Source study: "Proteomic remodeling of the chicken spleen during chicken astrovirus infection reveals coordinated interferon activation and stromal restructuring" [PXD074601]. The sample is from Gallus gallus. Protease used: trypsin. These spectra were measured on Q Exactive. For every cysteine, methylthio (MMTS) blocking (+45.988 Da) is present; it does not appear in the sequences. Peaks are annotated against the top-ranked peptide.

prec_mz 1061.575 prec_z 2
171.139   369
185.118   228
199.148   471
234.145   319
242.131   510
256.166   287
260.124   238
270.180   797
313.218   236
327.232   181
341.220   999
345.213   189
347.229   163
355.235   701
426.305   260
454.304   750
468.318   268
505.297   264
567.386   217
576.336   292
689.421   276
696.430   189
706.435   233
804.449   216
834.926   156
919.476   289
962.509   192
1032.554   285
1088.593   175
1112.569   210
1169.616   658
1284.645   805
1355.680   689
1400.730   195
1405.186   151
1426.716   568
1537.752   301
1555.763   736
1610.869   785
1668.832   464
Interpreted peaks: 234.145 (y2), 256.166 (internal AAL), 270.180 (b3), 341.220 (b4), 347.229 (y3), 355.235 (internal VAAL), 426.305 (a5), 454.304 (b5), 505.297 (y5), 567.386 (b6), 576.336 (y6), 689.421 (y7), 696.430 (b7), 804.449 (y8), 919.476 (y9), 1032.554 (y10), 1169.616 (y11), 1537.752 (y15-NH3)
Rank 1: VVAALIEAANHIDDIAGTLSK at M+1 (confidence 0.90)
Modified residues: none | Monoisotopic mass: 2120.1477 Da | Cleavages seen: 14 of 20 | Stretches of unproven order: V1-A3, A8-N10, G17-T18, S20-K21